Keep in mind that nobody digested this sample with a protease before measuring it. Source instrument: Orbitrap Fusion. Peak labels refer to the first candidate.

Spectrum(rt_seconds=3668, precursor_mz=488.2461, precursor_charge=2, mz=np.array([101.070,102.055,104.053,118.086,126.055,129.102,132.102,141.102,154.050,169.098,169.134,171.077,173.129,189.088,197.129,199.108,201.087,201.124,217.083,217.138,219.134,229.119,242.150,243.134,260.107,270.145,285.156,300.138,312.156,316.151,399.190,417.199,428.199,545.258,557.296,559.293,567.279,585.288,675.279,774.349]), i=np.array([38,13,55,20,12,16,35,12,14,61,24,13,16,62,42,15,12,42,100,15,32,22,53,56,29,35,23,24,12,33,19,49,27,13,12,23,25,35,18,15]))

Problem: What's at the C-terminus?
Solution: Leucine or isoleucine, written L/I.

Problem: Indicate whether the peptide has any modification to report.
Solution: No.

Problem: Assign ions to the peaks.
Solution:
m/z 132.10: y_1
m/z 559.29: y_5
m/z 217.08: b_2
m/z 316.15: b_3
m/z 417.20: b_4
m/z 585.29: b_6
m/z 242.15: y_2-H2O
m/z 243.13: y_2-NH3
m/z 399.19: b_4-H2O
m/z 567.28: b_6-H2O
m/z 189.09: a_2
m/z 557.30: a_6
m/z 141.10: int(PA-CO)
m/z 169.10: int(PA)
m/z 173.13: int(VT-CO)
m/z 199.11: int(TP)
m/z 201.12: int(VT)
m/z 229.12: int(EV)
m/z 260.11: int(MQ)
m/z 270.15: int(TPA)
m/z 300.14: int(PAM)
m/z 428.20: int(PAMQ)
m/z 101.07: Imm-Q
m/z 102.06: Imm-E
m/z 104.05: Imm-M

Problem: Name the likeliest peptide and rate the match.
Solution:
  SEVTPAMQI: 99%

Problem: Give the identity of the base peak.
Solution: m/z 217.083 = b_2; the first 2 residues (SE), charge 1+.

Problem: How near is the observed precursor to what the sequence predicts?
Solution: Theoretical m/z = 488.2444, thus error = +3.4 ppm.

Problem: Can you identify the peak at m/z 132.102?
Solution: m/z 132.102, ion y_1, the last residue (I), charge 1+.